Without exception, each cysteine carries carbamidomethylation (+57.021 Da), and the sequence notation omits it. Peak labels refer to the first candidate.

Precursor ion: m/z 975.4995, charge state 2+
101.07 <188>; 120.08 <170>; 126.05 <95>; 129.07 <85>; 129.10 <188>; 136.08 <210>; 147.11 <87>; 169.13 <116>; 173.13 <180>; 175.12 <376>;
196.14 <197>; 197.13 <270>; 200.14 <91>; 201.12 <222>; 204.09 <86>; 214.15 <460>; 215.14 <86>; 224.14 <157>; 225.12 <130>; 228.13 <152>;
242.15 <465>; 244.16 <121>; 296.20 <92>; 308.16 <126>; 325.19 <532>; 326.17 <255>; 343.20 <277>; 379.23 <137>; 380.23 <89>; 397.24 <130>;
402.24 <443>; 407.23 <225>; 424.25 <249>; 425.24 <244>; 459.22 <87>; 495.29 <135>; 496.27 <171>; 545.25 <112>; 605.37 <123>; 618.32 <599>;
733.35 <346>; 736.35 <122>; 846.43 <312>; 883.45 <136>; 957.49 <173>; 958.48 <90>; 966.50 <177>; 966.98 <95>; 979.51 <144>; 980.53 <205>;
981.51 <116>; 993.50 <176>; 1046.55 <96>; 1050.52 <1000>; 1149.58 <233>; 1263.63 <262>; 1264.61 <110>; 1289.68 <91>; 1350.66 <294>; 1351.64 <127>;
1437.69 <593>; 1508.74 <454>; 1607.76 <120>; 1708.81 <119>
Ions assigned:
a1: 101.07
imm. F: 120.08
internal-TV-CO: 173.13
y1: 175.12
internal-LT-H2O: 197.13
internal-QV-CO: 200.14
internal-TV: 201.12
a2: 214.15
internal-LT: 215.14
b2-H2O: 224.14
b2-NH3: 225.12
internal-QV: 228.13
b2: 242.15
b3-H2O: 325.19
b3-NH3: 326.17
b3: 343.20
y3: 402.24
b4-H2O: 424.25
b4-NH3: 425.24
b5-H2O: 495.29
b5-NH3: 496.27
y5: 618.32
y6: 733.35
y7: 846.43
b9-NH3: 883.45
b10: 957.49
precursor-NH3++: 966.98
y8: 993.50
y9: 1050.52
y10: 1149.58
y11: 1263.63
y12: 1350.66
y13: 1437.69
y14: 1508.74
Peptide: QLTVASSNVGFIDTDQVR (prob. 0.99)
Modified residues: none | Molecular formula: C83H136N24O30 | Precursor mass error: -0.5 ppm | Share of listed intensity explained: 72% | Backbone bonds with an ion: 14 of 17 | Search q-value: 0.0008 | Protein match: BPI fold-containing family B member 2 (BPIFB2, Q8N4F0) | Protein positions: 386-403 | Precursor neutral mass: 1948.984 Da | Specificity: one end was not made by the enzyme

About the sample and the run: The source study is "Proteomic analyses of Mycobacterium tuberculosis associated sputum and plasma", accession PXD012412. Species listed for the study: Mycobacterium tuberculosis and Homo sapiens. The sample: extract: FASP tryptic digest. The sample was digested using trypsin. The measurements used Q Exactive as the mass spectrometer and HCD for fragmentation.